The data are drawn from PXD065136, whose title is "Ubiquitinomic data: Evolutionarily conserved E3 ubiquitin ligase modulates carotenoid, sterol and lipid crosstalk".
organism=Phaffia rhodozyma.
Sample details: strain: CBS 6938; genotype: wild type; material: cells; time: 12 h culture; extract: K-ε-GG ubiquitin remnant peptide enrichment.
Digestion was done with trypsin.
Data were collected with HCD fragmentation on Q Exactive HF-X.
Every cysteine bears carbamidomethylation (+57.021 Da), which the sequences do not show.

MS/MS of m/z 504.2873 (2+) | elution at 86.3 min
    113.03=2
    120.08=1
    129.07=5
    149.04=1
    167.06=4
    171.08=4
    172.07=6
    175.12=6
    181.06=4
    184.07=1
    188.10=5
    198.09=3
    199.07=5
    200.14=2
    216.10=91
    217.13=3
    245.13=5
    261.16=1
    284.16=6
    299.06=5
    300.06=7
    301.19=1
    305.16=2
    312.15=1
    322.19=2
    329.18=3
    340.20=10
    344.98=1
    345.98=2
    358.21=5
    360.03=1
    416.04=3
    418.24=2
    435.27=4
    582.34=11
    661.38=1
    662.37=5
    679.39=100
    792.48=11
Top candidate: TNIPFLFR
Est. probability: 99%
Competing matches: none
Elemental formula: C49H74N12O11; Theoretical neutral mass: 1006.5600 Da; Precursor error: +0.0 ppm; Intensity explained: 84%; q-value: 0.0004; Source protein: Pyruvate carboxylase (A0A0F7SPN6); Location: 467-474; Neutral mass: 1006.560 Da; Stretches of unproven order: T1-N2
Matched peaks: 120.08 imm F, 175.12 y1, 188.10 a2, 198.09 b2-H2O, 199.07 b2-NH3, 216.10 b2, 217.13 internal PF-CO, 245.13 internal PF, 261.16 internal FL, 301.19 a3, 305.16 y2-NH3, 312.15 b3-NH3, 322.19 y2, 329.18 b3, 340.20 y5^2+, 358.21 internal IPF, 418.24 y3-NH3, 435.27 y3, 582.34 y4, 662.37 y5-NH3, 679.39 y5, 792.48 y6